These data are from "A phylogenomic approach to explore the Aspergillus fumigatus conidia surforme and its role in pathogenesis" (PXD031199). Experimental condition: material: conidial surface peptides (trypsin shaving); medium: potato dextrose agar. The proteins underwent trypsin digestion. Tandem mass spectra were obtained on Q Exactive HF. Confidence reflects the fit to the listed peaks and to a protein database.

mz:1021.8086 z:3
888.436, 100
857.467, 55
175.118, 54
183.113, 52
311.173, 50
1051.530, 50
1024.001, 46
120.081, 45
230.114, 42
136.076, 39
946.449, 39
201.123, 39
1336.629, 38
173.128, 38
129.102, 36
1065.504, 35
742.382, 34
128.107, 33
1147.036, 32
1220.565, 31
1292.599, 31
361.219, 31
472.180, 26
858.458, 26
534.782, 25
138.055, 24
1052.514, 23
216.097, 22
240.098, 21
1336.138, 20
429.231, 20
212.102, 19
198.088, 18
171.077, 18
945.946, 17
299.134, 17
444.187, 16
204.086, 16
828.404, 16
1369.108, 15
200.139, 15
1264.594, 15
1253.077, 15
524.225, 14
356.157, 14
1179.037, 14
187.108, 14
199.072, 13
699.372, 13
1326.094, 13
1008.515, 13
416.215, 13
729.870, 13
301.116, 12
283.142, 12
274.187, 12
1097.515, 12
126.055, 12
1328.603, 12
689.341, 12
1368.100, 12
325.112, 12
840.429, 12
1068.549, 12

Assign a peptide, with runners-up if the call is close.
* VTQSGSFYM[Oxidation]GVDYESTLNPNGPGRESVR [99%]

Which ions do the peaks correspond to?
m/z 175.118: y1 +R
m/z 274.187: y2 +V
m/z 361.219: y3 +S
m/z 857.467: y8
m/z 429.231: y8++
m/z 1068.549: y10 +PN
m/z 534.782: y10++
m/z 742.382: y14++
m/z 888.436: y16++ +YE
m/z 945.946: y17++ +D
m/z 1024.001: y19++ +GV
m/z 1097.515: y20++ +M[Oxidation]
m/z 1179.037: y21++ +Y
m/z 201.123: b2 +VT
m/z 416.215: b4 +QS
m/z 840.429: y8-NH3
m/z 1051.530: y10-NH3
m/z 1065.504: y20-CH4SO++
m/z 1147.036: y21-CH4SO++
m/z 183.113: b2-H2O
m/z 311.173: b3-H2O
m/z 173.128: a2
m/z 187.108: internal-SV
m/z 198.088: internal-QS-H2O
m/z 212.102: internal-NP
m/z 216.097: internal-QS
m/z 230.114: internal-TQ
m/z 120.081: immonium F
m/z 136.076: immonium Y

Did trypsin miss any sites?
n = 1; after R24.

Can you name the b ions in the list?
b2 and b4.

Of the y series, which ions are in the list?
y1, y2, y3, y8, y10, y14, y16, y17, y19, y20 and y21.

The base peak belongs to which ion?
Ion: y16++. m/z: 888.436. Corresponds to the last 16 residues (YESTLNPNGPGRESVR), charge 2+.